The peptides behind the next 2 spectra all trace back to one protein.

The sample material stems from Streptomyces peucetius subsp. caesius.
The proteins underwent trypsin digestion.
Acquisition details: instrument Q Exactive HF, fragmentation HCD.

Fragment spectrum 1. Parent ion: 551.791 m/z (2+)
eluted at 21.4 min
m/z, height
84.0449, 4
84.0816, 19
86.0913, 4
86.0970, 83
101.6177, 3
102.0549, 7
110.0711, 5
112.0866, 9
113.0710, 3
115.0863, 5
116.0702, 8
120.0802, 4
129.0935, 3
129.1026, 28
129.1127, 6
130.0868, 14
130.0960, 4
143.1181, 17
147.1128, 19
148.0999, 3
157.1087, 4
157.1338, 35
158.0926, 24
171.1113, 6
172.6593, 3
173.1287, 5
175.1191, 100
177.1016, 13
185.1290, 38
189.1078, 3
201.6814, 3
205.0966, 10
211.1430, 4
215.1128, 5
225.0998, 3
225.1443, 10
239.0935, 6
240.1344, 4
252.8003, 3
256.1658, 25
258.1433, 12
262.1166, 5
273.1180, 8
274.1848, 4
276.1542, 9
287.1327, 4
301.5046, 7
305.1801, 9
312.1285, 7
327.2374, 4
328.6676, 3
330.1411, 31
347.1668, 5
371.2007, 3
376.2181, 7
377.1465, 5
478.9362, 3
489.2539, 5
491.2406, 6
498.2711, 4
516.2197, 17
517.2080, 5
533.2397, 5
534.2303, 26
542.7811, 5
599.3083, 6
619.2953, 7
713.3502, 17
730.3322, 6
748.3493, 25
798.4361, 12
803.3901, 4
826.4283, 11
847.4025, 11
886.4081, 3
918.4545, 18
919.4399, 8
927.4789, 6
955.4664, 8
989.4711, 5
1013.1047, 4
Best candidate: IAAVEQDATGK [very strong, 99%]
Fragment matches: 84.0449 = E-H2O immonium | 84.0816 = K-NH3 immonium | 86.0970 = L/I immonium | 102.0549 = E immonium | 129.1026 = y1-H2O | 130.0868 = y1-NH3 | 147.1128 = y1 | 157.1338 = a2 | 185.1290 = b2 | 256.1658 = b3 | 305.1801 = y3 | 376.2181 = y4 | 491.2406 = y5 | 542.7811 = parent-H2O++ | 619.2953 = y6 | 730.3322 = y7-H2O | 748.3493 = y7 | 847.4025 = y8 | 918.4545 = y9 | 989.4711 = y10

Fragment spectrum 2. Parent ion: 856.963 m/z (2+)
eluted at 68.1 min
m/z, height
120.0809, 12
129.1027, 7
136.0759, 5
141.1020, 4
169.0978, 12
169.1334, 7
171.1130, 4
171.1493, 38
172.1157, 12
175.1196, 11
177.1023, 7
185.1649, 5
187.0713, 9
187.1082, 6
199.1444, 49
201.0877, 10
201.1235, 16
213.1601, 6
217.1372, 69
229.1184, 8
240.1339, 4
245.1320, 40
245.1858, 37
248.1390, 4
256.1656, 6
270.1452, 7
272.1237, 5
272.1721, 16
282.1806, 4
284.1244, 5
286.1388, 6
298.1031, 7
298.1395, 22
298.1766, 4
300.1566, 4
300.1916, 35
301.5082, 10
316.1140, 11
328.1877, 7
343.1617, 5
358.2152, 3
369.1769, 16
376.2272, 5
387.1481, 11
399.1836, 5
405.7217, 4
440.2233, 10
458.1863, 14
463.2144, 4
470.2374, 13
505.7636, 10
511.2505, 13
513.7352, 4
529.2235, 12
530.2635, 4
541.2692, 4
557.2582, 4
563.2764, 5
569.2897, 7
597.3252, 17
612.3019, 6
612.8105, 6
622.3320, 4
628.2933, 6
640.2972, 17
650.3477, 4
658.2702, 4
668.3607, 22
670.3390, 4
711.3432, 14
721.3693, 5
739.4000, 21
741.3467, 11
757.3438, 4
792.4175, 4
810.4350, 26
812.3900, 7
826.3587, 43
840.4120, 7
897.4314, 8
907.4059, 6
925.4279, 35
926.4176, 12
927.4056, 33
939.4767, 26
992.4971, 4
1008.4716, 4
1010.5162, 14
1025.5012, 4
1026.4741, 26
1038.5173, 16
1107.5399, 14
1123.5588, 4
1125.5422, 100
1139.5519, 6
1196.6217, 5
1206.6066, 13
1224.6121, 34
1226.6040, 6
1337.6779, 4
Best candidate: VVTPAEAAAEADVIMIL [very strong, 99%]
Fragment matches: 171.1493 = a2 | 199.1444 = b2 | 245.1858 = y2 | 270.1452 = internal TPA | 272.1237 = internal AEA | 282.1806 = b3-H2O | 286.1388 = internal ADV | 298.1031 = internal EAD-H2O | 298.1395 = internal PAE | 298.1766 = internal VTP | 300.1916 = b3 | 316.1140 = internal EAD | 328.1877 = internal DVI | 343.1617 = internal AEAA | 358.2152 = y3-H2O | 369.1769 = internal PAEA | 376.2272 = y3 | 387.1481 = internal AEAD | 511.2505 = internal PAEAAA | 597.3252 = b6 | 650.3477 = b7-H2O | 668.3607 = b7 | 739.4000 = b8 | 792.4175 = b9-H2O | 810.4350 = b9 | 939.4767 = b10 | 992.4971 = b11-H2O | 1010.5162 = b11 | 1107.5399 = b12-H2O | 1125.5422 = b12 | 1196.6217 = a13 | 1206.6066 = b13-H2O | 1224.6121 = b13

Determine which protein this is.
Ketol-acid reductoisomerase (NADP(+)) (ilvC, A0ABY6IF96).

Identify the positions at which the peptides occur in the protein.
VVTPAEAAAEADVIMIL (81-97), IAAVEQDATGK (167-177).

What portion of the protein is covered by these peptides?
8% coverage, from 28 of 350 residues.